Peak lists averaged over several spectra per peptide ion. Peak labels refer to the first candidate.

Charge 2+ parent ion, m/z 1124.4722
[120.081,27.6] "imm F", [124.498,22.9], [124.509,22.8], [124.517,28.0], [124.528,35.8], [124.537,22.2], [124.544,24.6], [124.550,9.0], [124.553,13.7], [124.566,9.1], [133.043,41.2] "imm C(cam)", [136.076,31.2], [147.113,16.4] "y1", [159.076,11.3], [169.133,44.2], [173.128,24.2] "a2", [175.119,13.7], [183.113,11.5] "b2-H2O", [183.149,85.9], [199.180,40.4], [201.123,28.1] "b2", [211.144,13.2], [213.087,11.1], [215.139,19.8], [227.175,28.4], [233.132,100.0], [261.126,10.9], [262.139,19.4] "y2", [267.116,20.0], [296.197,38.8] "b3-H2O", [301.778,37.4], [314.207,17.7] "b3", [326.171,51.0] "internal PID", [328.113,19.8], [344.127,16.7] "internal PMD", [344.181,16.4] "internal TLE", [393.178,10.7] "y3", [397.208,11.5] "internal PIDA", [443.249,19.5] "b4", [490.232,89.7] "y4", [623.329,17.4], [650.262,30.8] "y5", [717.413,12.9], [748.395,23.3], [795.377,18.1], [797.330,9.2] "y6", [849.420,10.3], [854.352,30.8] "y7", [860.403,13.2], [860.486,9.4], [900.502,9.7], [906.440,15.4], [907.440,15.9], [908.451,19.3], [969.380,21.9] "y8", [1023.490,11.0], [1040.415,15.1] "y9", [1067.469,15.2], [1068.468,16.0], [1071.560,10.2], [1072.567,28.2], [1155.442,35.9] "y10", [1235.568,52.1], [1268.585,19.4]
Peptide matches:
  VTLELS[Phospho]GCPIDADGFC[Carbamidomethyl]PMDK (prob. 99%)
Modifications: phosphorylation on S6 and carbamidomethylation on C16 | Matched intensity: 37% | Order taken from the database: V1-T2, L5-I10

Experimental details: Sample: Escherichia coli. Peptides were fragmented with HCD.